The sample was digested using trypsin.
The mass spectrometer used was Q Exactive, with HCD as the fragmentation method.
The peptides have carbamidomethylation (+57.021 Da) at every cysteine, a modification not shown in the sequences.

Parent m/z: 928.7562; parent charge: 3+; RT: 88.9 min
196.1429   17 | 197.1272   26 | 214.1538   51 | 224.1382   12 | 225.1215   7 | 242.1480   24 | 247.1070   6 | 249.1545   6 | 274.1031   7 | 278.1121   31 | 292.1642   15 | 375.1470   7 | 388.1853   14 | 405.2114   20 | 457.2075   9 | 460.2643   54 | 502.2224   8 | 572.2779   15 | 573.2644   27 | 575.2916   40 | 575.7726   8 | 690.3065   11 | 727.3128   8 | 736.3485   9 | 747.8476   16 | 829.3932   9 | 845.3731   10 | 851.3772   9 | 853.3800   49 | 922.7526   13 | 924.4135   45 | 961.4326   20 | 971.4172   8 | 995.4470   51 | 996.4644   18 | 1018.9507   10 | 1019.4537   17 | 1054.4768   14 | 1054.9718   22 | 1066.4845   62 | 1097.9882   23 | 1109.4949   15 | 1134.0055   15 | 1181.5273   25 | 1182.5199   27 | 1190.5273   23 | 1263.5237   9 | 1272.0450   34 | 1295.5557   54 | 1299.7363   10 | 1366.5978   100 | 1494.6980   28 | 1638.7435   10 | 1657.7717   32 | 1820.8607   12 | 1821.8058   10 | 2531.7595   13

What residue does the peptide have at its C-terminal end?
R = arginine.

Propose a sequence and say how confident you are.
QLYNASADTYYKANDAAAYDDWVR
Match confidence: 99%

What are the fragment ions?
214.1538: a2
224.1382: b2-H2O
225.1215: b2-NH3
242.1480: b2
274.1031: internal-SAD
278.1121: internal-YN
292.1642: internal-YK
375.1470: internal-SADT
388.1853: b3-NH3
405.2114: b3
460.2643: y3
502.2224: b4-NH3
572.2779: b5-H2O
573.2644: b5-NH3
575.2916: y4
736.3485: b13-H2O++
747.8476: y13++
829.3932: y14++
845.3731: b8-H2O
851.3772: b15-NH3++
853.3800: y6
922.7526: parent-H2O+++
924.4135: y7
961.4326: y16++
995.4470: y8
1018.9507: y17++
1019.4537: y17++ 13C
1054.4768: y18++
1054.9718: y18++ 13C
1066.4845: y9
1097.9882: y19++
1109.4949: b10-H2O
1181.5273: y10
1190.5273: y21++
1263.5237: y22-NH3++
1272.0450: y22++
1295.5557: y11
1366.5978: y12
1494.6980: y13
1657.7717: y14

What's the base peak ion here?
At m/z 1366.5978: y12, corresponding to the last 12 residues (ANDAAAYDDWVR), charge 1+.

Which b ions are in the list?
b2 and b3.

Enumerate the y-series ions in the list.
y3, y4, y6, y7, y8, y9, y10, y11, y12, y13, y14, y16, y17, y18, y19, y21 and y22.